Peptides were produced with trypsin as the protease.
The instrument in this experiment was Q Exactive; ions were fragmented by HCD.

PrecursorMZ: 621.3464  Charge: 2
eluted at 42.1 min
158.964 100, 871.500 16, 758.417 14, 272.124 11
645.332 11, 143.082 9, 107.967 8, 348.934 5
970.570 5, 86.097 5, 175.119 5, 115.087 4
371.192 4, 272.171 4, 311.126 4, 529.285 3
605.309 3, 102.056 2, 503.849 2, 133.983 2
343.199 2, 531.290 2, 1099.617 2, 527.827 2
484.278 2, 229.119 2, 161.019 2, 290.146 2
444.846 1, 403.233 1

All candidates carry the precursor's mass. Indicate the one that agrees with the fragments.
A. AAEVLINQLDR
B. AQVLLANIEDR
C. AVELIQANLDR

A.

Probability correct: 99%
Assignments:
175.119  y1
290.146  y2
403.233  y3
531.290  y4
645.332  y5
758.417  y6
871.500  y7
970.570  y8
1099.617  y9
143.082  b2
272.124  b3
371.192  b4
484.278  b5
115.087  a2
343.199  a4
86.097  imm(L/I)
102.056  imm(E)